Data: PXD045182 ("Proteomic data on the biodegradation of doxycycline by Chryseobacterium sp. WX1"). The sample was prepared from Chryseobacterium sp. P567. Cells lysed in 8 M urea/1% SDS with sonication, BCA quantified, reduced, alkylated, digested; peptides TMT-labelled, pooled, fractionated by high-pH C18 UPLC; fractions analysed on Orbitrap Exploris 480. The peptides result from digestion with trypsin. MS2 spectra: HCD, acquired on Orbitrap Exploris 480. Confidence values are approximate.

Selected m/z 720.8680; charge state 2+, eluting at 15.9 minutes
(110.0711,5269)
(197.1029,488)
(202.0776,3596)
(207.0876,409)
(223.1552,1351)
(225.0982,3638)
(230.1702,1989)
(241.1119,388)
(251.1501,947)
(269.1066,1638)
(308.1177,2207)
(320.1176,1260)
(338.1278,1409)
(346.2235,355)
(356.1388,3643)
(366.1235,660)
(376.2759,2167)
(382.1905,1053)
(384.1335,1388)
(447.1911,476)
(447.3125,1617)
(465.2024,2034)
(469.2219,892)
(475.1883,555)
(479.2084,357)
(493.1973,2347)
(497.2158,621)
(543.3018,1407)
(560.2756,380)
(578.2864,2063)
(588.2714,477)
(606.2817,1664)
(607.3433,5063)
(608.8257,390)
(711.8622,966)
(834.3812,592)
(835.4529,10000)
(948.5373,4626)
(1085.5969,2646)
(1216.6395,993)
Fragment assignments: 110.0711 is immonium H | 197.1029 is a2 | 207.0876 is b2-H2O | 223.1552 is int HI-CO | 225.0982 is b2 | 230.1702 is whole tag | 241.1119 is int MH-CO | 251.1501 is int HI | 269.1066 is int MH | 338.1278 is b3-H2O | 356.1388 is b3 | 376.2759 is y1 | 382.1905 is int MHI | 447.3125 is y2 | 465.2024 is a4 | 469.2219 is int SMHI | 475.1883 is b4-H2O | 493.1973 is b4 | 543.3018 is y7^2 | 578.2864 is a5 | 588.2714 is b5-H2O | 606.2817 is b5 | 607.3433 is y3 | 608.8257 is y8^2 | 711.8622 is parent-H2O^2 | 835.4529 is y5 | 948.5373 is y6 | 1085.5969 is y7 | 1216.6395 is y8
Candidate: HSMHIIDC[+57.0215]AK[+229.1629] (99%)
Chemical formula: C58[13C]4H102N17[15N]O17S2 | Error: -0.1 ppm | Cleavages seen: 7 of 9 | Observed mass: 1439.721 Da